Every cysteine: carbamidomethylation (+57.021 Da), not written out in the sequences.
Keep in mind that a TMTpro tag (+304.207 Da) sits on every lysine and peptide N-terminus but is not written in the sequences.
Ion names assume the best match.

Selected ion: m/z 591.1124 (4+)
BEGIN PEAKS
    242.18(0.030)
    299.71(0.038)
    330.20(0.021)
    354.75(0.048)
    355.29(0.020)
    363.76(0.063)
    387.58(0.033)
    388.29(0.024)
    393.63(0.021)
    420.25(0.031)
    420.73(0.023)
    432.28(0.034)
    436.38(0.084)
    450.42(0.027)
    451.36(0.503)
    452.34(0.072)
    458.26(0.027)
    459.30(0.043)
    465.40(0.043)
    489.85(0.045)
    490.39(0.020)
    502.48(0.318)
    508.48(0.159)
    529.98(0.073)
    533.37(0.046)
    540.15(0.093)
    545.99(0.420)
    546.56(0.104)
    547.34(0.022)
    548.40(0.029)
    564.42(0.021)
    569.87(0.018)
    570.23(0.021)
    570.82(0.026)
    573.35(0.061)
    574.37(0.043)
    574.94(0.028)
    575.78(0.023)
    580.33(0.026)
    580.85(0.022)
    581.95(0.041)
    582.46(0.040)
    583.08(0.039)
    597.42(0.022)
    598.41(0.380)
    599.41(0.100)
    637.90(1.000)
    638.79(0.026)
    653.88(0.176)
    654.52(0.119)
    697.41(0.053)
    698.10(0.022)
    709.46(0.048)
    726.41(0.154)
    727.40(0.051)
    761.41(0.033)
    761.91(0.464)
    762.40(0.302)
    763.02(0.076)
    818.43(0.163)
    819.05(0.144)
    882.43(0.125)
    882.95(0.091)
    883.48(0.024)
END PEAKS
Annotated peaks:
451.36,y1 +K
598.41,y2 +F
726.41,y3 +Q
653.88,b6++
761.91,b8++ +SE
818.43,b9++ +L
882.43,b10++ +Q
452.34,y1 isotope
599.41,y2 isotope
727.40,y3 isotope
Match: KLQSLQSELQFK
Conf.: 99%
Molecular formula: C89[13C]21H184N20[15N]6O29
Monoisotopic mass: 2360.4249 Da
Bonds covered: 5 of 11
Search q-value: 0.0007

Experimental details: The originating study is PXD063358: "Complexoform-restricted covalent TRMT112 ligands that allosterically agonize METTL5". organism=Homo sapiens. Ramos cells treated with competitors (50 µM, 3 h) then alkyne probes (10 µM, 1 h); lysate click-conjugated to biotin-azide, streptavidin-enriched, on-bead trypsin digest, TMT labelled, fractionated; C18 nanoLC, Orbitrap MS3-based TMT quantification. The sample: strain: Ramos; material: cells; extract: streptavidin enrichment of probe-labelled proteins (protein-directed ABPP); method: TMT multiplex, MS3, Orbitrap; multiplexed conditions: DMSO or competitors FWG-1A, FWG-1B, FWG-2A, FWG-2B (50 µM, 3 h) followed by alkyne probes FWG-3A, FWG-3B, FWG-4A, FWG-4B (10 µM, 1 h); fraction: 10. Proteolysis: trypsin. Which fragmentation method? CID. Fragment m/z values are accurate only to about 0.5.